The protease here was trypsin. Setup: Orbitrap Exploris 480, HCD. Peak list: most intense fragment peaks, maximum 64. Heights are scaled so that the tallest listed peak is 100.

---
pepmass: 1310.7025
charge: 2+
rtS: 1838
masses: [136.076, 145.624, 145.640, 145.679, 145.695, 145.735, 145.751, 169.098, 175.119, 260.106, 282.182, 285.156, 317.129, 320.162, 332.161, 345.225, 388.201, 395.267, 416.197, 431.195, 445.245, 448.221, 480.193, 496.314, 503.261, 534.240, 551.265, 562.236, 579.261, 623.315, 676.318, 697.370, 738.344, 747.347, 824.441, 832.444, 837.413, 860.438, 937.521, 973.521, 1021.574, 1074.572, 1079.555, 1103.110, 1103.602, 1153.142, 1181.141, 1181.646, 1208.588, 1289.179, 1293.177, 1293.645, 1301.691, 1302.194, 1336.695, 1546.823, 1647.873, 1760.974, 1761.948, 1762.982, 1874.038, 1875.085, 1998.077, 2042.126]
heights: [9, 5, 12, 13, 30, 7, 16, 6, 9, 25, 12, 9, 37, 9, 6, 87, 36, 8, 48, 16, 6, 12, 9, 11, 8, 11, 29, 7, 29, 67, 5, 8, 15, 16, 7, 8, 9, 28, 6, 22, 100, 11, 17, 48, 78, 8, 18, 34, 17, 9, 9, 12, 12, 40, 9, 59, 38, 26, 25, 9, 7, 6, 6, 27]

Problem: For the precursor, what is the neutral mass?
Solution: Applying (m/z − 1.00728) × 2 yields 2619.390 Da.

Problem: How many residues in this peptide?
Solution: The peptide is 23 residues long.

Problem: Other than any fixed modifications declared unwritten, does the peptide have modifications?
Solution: None to report.

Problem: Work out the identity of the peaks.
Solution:
- y1 +R, 175.119
- y3 +GL, 345.225
- y5 +YD, 623.315
- y6 +D, 738.344
- y7 +V, 837.413
- y9 +NK, 1079.555
- y10 +E, 1208.588
- y11 +K, 1336.695
- y13 +PL, 1546.823
- y14 +T, 1647.873
- y14^2+, 824.441
- y15 +I, 1760.974
- y16 +I, 1874.038
- y16^2+, 937.521
- y18 +PA, 2042.126
- y18^2+, 1021.574
- y19^2+ +Y, 1103.110
- y21^2+ +GV, 1181.141
- b2 +MQ, 260.106
- b3 +G, 317.129
- b4 +V, 416.197
- b5 +Y, 579.261
- b6 +P, 676.318
- b7 +A, 747.347
- b8 +I, 860.438
- b9 +I, 973.521
- b10 +T, 1074.572
- b18, 1998.077
- b5-NH3, 562.236
- a4, 388.201
- a5, 551.265
- a8, 832.444
- prec-H2O^2+, 1301.691
- prec-NH3^2+, 1302.194
- internal PA, 169.098
- internal PAI, 282.182
- internal QGV, 285.156
- internal GVY, 320.162
- internal YPA, 332.161
- internal PAII, 395.267
- internal YPAI, 445.245
- internal QGVY, 448.221
- internal PAIIT, 496.314
- imm Y, 136.076
- y19^2+ isotope, 1103.602
- y21^2+ isotope, 1181.646

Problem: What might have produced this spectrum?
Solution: MQGVYPAIITPLKENKVDYDGLR, 99%

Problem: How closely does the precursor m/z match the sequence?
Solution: Compared with the calculated m/z (1310.6938), the error amounts to +6.6 ppm.

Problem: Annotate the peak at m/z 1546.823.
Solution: The peak at m/z 1546.823 is the ion y13, which here means the last 13 residues (PLKENKVDYDGLR), charge 1+.

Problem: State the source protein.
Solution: 4-hydroxy-tetrahydrodipicolinate synthase (dapA, Q6LZP8, Methanococcus maripaludis), residues 1 to 23.

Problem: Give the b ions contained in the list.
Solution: b2, b3, b4, b5, b6, b7, b8, b9, b10 and b18.